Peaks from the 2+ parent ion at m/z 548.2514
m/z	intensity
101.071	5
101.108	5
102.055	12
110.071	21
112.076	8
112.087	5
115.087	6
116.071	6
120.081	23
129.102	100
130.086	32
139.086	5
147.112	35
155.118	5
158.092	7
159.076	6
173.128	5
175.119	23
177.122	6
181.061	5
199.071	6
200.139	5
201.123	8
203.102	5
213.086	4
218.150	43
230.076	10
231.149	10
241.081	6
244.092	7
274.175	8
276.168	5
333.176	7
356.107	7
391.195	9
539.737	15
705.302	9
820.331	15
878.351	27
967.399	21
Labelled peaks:
y1 147.112
y2 218.150
y3 333.176
y6 705.302
y7 820.331
y8 967.399
b2 276.168
b3 391.195
b7 878.351
y1-H2O 129.102
y1-NH3 130.086
y2-H2O 200.139
y2-NH3 201.123
a1 101.108
precursor-NH3 2+ 539.737
internal-DN 230.076
internal-NE 244.092
imm E 102.055
imm F 120.081
Proposed sequence: KFDNEEDAK [99%]
Mods: none
Elemental formula: C46H70N12O19
Monoisotopic mass: 1094.4880 Da
Explained intensity: 71%
Bonds covered: 6 of 8
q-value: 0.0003
From protein: ribonuclease H (Bm4580, A0A0H5RZT3)
Protein positions: 191-199
Protein's organism: Brugia malayi
Order taken from the database: N4-E6

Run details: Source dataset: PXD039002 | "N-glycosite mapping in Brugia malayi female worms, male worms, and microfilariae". Sample from Brugia malayi. Conditions of this sample: material: microfilariae; time: microfilariae; treatment: PNGase F deglycosylation in 18O water; extract: total tryptic peptides (no enrichment). Digestion enzyme: trypsin. The mass spectrometer used was Q Exactive, with HCD as the fragmentation method.